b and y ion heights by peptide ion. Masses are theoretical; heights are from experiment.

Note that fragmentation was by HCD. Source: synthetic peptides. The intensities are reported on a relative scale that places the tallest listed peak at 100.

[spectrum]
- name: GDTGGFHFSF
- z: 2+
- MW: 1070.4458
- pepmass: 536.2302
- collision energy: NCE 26
|| M/Z || RA || Annotation ||
|| 166.086 || 53 || y1 ||
|| 173.056 || 24 || b2 ||
|| 253.118 || 27 || y2 ||
|| 274.103 || 22 || b3 ||
|| 331.125 || 4 || b4 ||
|| 388.146 || 3 || b5 ||
|| 399.682 || 5 || y7 2+ ||
|| 400.187 || 9 || y3 ||
|| 450.206 || 74 || y8 2+ ||
|| 453.691 || 5 || b9 2+ ||
|| 507.719 || 4 || y9 2+ ||
|| 535.215 || 2 || b6 ||
|| 537.246 || 14 || y4 ||
|| 672.274 || 5 || b7 ||
|| 684.314 || 12 || y5 ||
|| 741.336 || 47 || y6 ||
|| 798.357 || 100 || y7 ||
|| 819.342 || 7 || b8 ||
|| 899.405 || 47 || y8 ||
|| 906.374 || 25 || b9 ||

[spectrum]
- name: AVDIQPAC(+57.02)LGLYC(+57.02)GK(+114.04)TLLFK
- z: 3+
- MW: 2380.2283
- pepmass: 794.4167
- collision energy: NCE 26
|| M/Z || RA || Annotation ||
|| 147.113 || 1 || y1 ||
|| 171.113 || 10 || b2 ||
|| 286.140 || 30 || b3 ||
|| 294.181 || 4 || y2 ||
|| 399.224 || 13 || b4 ||
|| 407.265 || 3 || y3 ||
|| 520.349 || 1 || y4 ||
|| 527.282 || 8 || b5 ||
|| 540.797 || 1 || y8 2+ ||
|| 621.397 || 2 || y5 ||
|| 622.329 || 2 || y9 2+ ||
|| 707.382 || 2 || y11 2+ ||
|| 763.924 || 1 || y12 2+ ||
|| 843.939 || 4 || y13 2+ ||
|| 855.403 || 1 || b8 ||
|| 879.458 || 3 || y14 2+ ||
|| 920.556 || 3 || y7 ||
|| 927.984 || 100 || y15 2+ ||
|| 992.013 || 15 || y16 2+ ||
|| 1025.508 || 1 || b10 ||
|| 1048.555 || 4 || y17 2+ ||
|| 1080.587 || 5 || y8 ||
|| 1106.069 || 12 || y18 2+ ||
|| 1243.650 || 5 || y9 ||
|| 1413.756 || 4 || y11 ||
|| 1526.840 || 1 || y12 ||

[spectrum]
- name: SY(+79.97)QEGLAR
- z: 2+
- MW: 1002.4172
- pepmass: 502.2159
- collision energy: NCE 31
|| M/Z || RA || Annotation ||
|| 175.119 || 19 || y1 ||
|| 246.156 || 25 || y2 ||
|| 331.069 || 73 || b2 ||
|| 359.240 || 8 || y3 ||
|| 416.262 || 77 || y4 ||
|| 459.128 || 21 || b3 ||
|| 545.304 || 76 || y5 ||
|| 588.170 || 4 || b4 ||
|| 673.363 || 100 || y6 ||
|| 916.392 || 14 || y7 ||

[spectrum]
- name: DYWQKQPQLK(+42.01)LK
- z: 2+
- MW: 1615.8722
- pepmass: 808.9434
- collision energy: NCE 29
|| M/Z || RA || Annotation ||
|| 147.113 || 6 || y1 ||
|| 260.197 || 12 || y2 ||
|| 279.098 || 5 || b2 ||
|| 430.302 || 20 || y3 ||
|| 465.177 || 20 || b3 ||
|| 543.386 || 12 || y4 ||
|| 593.235 || 6 || b4 ||
|| 669.898 || 28 || y10 2+ ||
|| 751.430 || 20 || y11 2+ ||
|| 768.498 || 100 || y6 ||
|| 849.389 || 33 || b6 ||
|| 896.556 || 25 || y7 ||
|| 1024.651 || 36 || y8 ||
|| 1152.710 || 14 || y9 ||
|| 1357.690 || 5 || b10 ||

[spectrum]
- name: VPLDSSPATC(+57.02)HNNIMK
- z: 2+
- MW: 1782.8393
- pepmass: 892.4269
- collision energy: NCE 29
|| M/Z || RA || Annotation ||
|| 147.113 || 7 || y1 ||
|| 197.128 || 21 || b2 ||
|| 278.153 || 8 || y2 ||
|| 310.213 || 6 || b3 ||
|| 425.239 || 21 || b4 ||
|| 512.271 || 8 || b5 ||
|| 593.279 || 8 || y10 2+ ||
|| 599.304 || 7 || b6 ||
|| 619.323 || 11 || y5 ||
|| 697.312 || 32 || b13 2+ ||
|| 737.824 || 9 || y13 2+ ||
|| 753.854 || 24 || b14 2+ ||
|| 794.366 || 8 || y14 2+ ||
|| 819.374 || 7 || b15 2+ ||
|| 842.893 || 100 || y15 2+ ||
|| 1185.550 || 89 || y10 ||
|| 1272.582 || 21 || y11 ||
|| 1359.614 || 25 || y12 ||
|| 1474.641 || 8 || y13 ||
|| 1587.725 || 20 || y14 ||

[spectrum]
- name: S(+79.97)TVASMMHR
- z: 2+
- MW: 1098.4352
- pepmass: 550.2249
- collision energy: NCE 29
|| M/Z || RA || Annotation ||
|| 175.119 || 15 || y1 ||
|| 269.053 || 2 || b2 ||
|| 312.178 || 8 || y2 ||
|| 331.149 || 4 || y5 2+ ||
|| 366.668 || 8 || y6 2+ ||
|| 368.122 || 10 || b3 ||
|| 416.202 || 12 || y7 2+ ||
|| 443.218 || 10 || y3 ||
|| 466.726 || 3 || y8 2+ ||
|| 574.259 || 16 || y4 ||
|| 661.291 || 51 || y5 ||
|| 732.328 || 100 || y6 ||
|| 831.396 || 14 || y7 ||

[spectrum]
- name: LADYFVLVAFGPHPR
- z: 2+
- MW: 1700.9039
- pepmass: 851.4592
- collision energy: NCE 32
|| M/Z || RA || Annotation ||
|| 175.119 || 3 || y1 ||
|| 185.128 || 9 || b2 ||
|| 272.172 || 20 || y2 ||
|| 300.155 || 43 || b3 ||
|| 409.231 || 1 || y3 ||
|| 463.219 || 10 || b4 ||
|| 497.285 || 1 || y9 2+ ||
|| 506.283 || 15 || y4 ||
|| 546.819 || 3 || y10 2+ ||
|| 563.305 || 41 || y5 ||
|| 610.287 || 20 || b5 ||
|| 620.353 || 4 || y11 2+ ||
|| 701.885 || 6 || y12 2+ ||
|| 709.356 || 25 || b6 ||
|| 710.373 || 53 || y6 ||
|| 759.399 || 5 || y13 2+ ||
|| 781.410 || 93 || y7 ||
|| 794.917 || 3 || y14 2+ ||
|| 822.440 || 9 || b7 ||
|| 880.479 || 80 || y8 ||
|| 921.508 || 4 || b8 ||
|| 992.545 || 2 || b9 ||
|| 993.563 || 100 || y9 ||
|| 1092.631 || 68 || y10 ||
|| 1139.614 || 2 || b10 ||
|| 1239.700 || 36 || y11 ||
|| 1402.763 || 6 || y12 ||
|| 1430.747 || 3 || b13 ||
|| 1517.790 || 5 || y13 ||

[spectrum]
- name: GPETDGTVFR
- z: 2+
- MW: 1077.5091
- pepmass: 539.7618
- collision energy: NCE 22
|| M/Z || RA || Annotation ||
|| 155.081 || 40 || b2 ||
|| 175.119 || 10 || y1 ||
|| 284.124 || 59 || b3 ||
|| 322.187 || 18 || y2 ||
|| 385.172 || 30 || b4 ||
|| 421.256 || 14 || y3 ||
|| 462.725 || 4 || y8 2+ ||
|| 500.199 || 35 || b5 ||
|| 511.251 || 33 || y9 2+ ||
|| 522.303 || 6 || y4 ||
|| 557.220 || 3 || b6 ||
|| 579.325 || 65 || y5 ||
|| 658.268 || 4 || b7 ||
|| 694.352 || 66 || y6 ||
|| 757.336 || 4 || b8 ||
|| 795.400 || 100 || y7 ||
|| 904.405 || 3 || b9 ||
|| 924.442 || 49 || y8 ||

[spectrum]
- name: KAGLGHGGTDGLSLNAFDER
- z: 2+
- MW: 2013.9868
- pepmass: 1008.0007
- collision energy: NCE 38
|| M/Z || RA || Annotation ||
|| 175.119 || 36 || y1 ||
|| 304.162 || 100 || y2 ||
|| 370.245 || 4 || b4 ||
|| 419.188 || 4 || y3 ||
|| 564.325 || 14 || b6 ||
|| 566.257 || 4 || y4 ||
|| 621.347 || 3 || b7 ||
|| 637.294 || 3 || y5 ||
|| 678.368 || 3 || b8 ||
|| 751.337 || 8 || y6 ||
|| 794.871 || 9 || y15 2+ ||
|| 864.421 || 5 || y7 ||
|| 894.443 || 10 || b10 ||
|| 951.464 || 15 || b11 ||
|| 1064.548 || 5 || b12 ||
|| 1121.559 || 41 || y10 ||
|| 1236.585 || 9 || y11 ||
|| 1337.633 || 4 || y12 ||
|| 1394.655 || 18 || y13 ||
|| 1451.676 || 28 || y14 ||
|| 1588.735 || 4 || y15 ||
|| 1645.756 || 4 || y16 ||

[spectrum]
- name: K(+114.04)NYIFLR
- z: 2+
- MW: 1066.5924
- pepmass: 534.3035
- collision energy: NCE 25
|| M/Z || RA || Annotation ||
|| 175.119 || 29 || y1 ||
|| 288.203 || 25 || y2 ||
|| 357.188 || 23 || b2 ||
|| 435.271 || 68 || y3 ||
|| 520.251 || 25 || b3 ||
|| 548.355 || 46 || y4 ||
|| 633.336 || 28 || b4 ||
|| 711.419 || 100 || y5 ||
|| 780.404 || 9 || b5 ||
|| 825.462 || 42 || y6 ||
|| 893.488 || 15 || b6 ||

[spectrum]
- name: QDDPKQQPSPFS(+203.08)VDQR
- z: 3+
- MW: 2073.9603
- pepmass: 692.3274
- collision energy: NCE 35
|| M/Z || RA || Annotation ||
|| 175.119 || 7 || y1 ||
|| 244.093 || 4 || b2 ||
|| 303.178 || 100 || y2 ||
|| 359.120 || 7 || b3 ||
|| 418.204 || 8 || y3 ||
|| 456.173 || 3 || b4 ||
|| 517.273 || 5 || y4 ||
|| 584.267 || 5 || b5 ||
|| 712.326 || 7 || b6 ||
|| 840.385 || 9 || b7 ||
|| 1051.505 || 17 || y7 ||
|| 1235.590 || 4 || y9 ||

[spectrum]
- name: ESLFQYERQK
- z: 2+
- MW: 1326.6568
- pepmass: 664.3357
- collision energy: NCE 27
|| M/Z || RA || Annotation ||
|| 217.082 || 33 || b2 ||
|| 330.166 || 50 || b3 ||
|| 431.272 || 33 || y3 ||
|| 499.756 || 67 || y7 2+ ||
|| 556.298 || 67 || y8 2+ ||
|| 560.315 || 33 || y4 ||
|| 599.814 || 50 || y9 2+ ||
|| 723.378 || 100 || y5 ||
|| 851.437 || 100 || y6 ||
|| 998.505 || 67 || y7 ||